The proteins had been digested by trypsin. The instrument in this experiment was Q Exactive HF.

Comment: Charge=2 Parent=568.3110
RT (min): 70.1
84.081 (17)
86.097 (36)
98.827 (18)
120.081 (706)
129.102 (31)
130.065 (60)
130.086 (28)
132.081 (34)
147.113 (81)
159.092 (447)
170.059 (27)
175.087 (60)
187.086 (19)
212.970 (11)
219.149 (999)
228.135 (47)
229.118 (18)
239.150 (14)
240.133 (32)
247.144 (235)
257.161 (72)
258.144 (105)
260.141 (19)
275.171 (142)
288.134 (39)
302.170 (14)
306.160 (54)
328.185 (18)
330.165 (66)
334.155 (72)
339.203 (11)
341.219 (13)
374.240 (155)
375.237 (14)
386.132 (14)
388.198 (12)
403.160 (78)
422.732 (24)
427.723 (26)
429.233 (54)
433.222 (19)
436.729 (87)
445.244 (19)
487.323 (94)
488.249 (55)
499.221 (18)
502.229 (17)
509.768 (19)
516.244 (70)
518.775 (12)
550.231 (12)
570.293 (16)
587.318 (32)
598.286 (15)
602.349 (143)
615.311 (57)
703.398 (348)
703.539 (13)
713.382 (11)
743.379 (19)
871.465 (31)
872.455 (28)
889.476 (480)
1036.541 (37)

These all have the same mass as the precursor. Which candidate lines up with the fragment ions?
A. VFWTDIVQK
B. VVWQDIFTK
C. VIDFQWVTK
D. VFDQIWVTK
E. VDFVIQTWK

The answer is A.

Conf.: almost certain
Fragment annotation: K-NH3 immonium (84.081); L/I immonium (86.097); F immonium (120.081); y1-H2O (129.102); y1-NH3 (130.086); y1 (147.113); W immonium (159.092); a2 (219.149); int VQ (228.135); int DI (229.118); b2 (247.144); y2-H2O (257.161); y2-NH3 (258.144); int WT-CO (260.141); y2 (275.171); int WT (288.134); int FW-CO (306.160); int DIV (328.185); int TDI (330.165); int FW (334.155); int IVQ (341.219); y3 (374.240); int WTD (403.160); int TDIV (429.233); b3 (433.222); y7-NH3^2 (436.729); y7^2 (445.244); y4 (487.323); y8-H2O^2 (509.768); int WTDI (516.244); y8^2 (518.775); int FWTD (550.231); y5 (602.349); y6 (703.398); y7-H2O (871.465); y7-NH3 (872.455); y7 (889.476); y8 (1036.541)